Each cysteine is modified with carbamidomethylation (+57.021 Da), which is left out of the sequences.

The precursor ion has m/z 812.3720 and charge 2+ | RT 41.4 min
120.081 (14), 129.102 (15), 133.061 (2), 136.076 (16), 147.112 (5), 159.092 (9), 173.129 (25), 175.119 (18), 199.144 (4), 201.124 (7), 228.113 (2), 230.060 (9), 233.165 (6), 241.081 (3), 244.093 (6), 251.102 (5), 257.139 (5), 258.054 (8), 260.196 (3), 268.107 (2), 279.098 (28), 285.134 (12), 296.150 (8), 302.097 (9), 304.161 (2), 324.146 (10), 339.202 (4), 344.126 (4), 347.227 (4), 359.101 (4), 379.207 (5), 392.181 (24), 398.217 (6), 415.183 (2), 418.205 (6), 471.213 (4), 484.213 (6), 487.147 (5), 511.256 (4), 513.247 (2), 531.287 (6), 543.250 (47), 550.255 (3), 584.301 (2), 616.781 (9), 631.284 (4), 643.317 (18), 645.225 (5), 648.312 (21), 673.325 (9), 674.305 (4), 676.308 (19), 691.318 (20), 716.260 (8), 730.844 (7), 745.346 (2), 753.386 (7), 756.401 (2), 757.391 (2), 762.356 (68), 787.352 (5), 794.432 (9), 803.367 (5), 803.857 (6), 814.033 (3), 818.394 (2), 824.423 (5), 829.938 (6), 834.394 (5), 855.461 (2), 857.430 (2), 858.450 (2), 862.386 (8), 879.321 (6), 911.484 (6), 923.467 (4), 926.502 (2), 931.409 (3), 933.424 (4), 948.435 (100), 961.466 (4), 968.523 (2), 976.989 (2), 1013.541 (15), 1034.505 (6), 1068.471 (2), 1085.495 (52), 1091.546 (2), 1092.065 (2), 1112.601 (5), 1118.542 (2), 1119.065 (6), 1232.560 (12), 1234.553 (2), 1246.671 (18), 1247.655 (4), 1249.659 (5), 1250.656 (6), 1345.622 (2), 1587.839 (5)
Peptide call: YDLFHWACLNER, 99%
Chemical formula: C74H102N20O20S; Precursor mass error: -0.3 ppm; Share of listed intensity explained: 64%; Measured neutral mass: 1622.729 Da; Order not fixed by the main ion series: none
Interpreted peaks: 948.435 is y_7, 762.356 is y_6, 1085.495 is y_8, 543.250 is y_8++, 279.098 is b_2, 392.181 is b_3, 648.312 is a_5, 691.318 is y_5, 676.308 is b_5, 175.119 is y_1, 136.076 is immonium Y, 120.081 is immonium F, 1232.560 is y_9, 285.134 is internal FH, 324.146 is internal HW, 673.325 is y_10++, 159.092 is immonium W, 616.781 is y_9++, 862.386 is b_6, 296.150 is internal HW-CO, 730.844 is y_11++, 803.857 is precursor-NH3++, 244.093 is internal NE, 418.205 is y_3, 398.217 is internal LFH, 531.287 is y_4, 834.394 is a_6, 257.139 is internal FH-CO, 251.102 is a_2, 803.367 is precursor-H2O++, 933.424 is b_7, 471.213 is internal FHW, 931.409 is y_7-NH3, 513.247 is internal DLFH, 304.161 is y_2, 584.301 is internal LFHW, 1068.471 is y_8-NH3

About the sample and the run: In terms of species, the sample is from Homo sapiens. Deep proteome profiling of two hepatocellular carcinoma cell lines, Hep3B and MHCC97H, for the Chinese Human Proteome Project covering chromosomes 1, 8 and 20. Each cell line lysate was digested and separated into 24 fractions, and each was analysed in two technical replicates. Recorded for this sample: run type: fraction series; strain: Hep3B; material: cells; health: hepatocellular carcinoma; method: Q Exactive, data-dependent LC-MS/MS; fraction: fraction 14. Fragmentation technique: HCD.